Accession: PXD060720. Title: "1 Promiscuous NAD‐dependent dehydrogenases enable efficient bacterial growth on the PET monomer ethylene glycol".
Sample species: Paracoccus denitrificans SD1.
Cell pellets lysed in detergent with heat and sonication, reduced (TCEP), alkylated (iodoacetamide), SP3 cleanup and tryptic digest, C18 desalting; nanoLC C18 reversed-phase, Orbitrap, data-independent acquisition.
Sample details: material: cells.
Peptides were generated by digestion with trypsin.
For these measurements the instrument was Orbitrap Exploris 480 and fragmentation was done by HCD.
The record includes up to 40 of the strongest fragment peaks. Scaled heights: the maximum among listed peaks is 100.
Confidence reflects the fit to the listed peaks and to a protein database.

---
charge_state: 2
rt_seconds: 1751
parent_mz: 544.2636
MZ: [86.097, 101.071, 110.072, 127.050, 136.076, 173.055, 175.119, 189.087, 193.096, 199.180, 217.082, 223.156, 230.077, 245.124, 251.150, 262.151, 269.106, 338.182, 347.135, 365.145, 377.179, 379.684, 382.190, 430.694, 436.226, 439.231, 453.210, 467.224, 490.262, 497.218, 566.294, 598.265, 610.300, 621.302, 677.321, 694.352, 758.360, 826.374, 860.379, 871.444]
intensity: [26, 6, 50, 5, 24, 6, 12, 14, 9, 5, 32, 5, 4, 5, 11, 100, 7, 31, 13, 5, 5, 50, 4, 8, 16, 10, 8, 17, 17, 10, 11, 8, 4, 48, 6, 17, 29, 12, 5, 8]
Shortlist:
#1 SELHMLDSR (confident)
Theoretical neutral mass: 1086.5128 Da
Mass error: -0.1 ppm
Explained intensity: 75%
Bonds covered: 7 of 8
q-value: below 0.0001
Source protein: Single-stranded DNA-binding protein (Pden_3806, A1B8M8)
Protein positions: 109-117
Organism: Paracoccus denitrificans
Observed mass: 1086.513 Da
Peaks accounted for:
86.097	immonium L/I
110.072	immonium H
175.119	y1
189.087	a2
217.082	b2
223.156	internal LH-CO
245.124	y2-NH3
251.150	internal LH
262.151	y2
269.106	internal HM
377.179	y3
379.684	y6++
382.190	internal LHM
436.226	y7++
439.231	a4
467.224	b4
490.262	y4
497.218	internal HMLD
598.265	b5
621.302	y5
758.360	y6
826.374	b7
871.444	y7
Probable co-eluting peptide: GDGYQIDYR (2+), giving b2 173.055, b3 230.077, y2 338.182, y3 453.210, y4 566.294, y5 694.352